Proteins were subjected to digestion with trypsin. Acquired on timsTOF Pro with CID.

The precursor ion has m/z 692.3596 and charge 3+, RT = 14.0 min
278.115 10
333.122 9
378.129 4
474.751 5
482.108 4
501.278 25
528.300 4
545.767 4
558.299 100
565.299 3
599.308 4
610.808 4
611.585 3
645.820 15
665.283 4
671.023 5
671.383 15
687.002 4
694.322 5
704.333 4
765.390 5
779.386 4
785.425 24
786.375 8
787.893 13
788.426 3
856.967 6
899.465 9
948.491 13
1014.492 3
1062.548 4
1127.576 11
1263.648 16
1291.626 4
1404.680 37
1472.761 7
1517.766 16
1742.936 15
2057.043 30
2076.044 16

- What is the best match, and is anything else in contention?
  ANM(ox)PDKIIS(fo)LYNIGPAASR 0.90

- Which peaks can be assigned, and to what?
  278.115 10 internal YN
333.122 9 b3
378.129 4 unassigned
474.751 5 y9++
482.108 4 unassigned
501.278 25 y5
528.300 4 unassigned
545.767 4 unassigned
558.299 100 y6
565.299 3 unassigned
599.308 4 unassigned
610.808 4 unassigned
611.585 3 unassigned
645.820 15 b11++
665.283 4 unassigned
671.023 5 precursor-CH4SO+++
671.383 15 y7
687.002 4 unassigned
694.322 5 unassigned
704.333 4 unassigned
765.390 5 unassigned
779.386 4 b14-NH3++
785.425 24 y8
786.375 8 b7
787.893 13 b14++
788.426 3 unassigned
856.967 6 unassigned
899.465 9 b8
948.491 13 y9
1014.492 3 b9
1062.548 4 unassigned
1127.576 11 b10
1263.648 16 unassigned
1291.626 4 unassigned
1404.680 37 b12
1472.761 7 unassigned
1517.766 16 b13
1742.936 15 y16
2057.043 30 unassigned
2076.044 16 unassigned

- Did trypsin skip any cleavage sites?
  The chain stayed uncut after K6, which makes 1.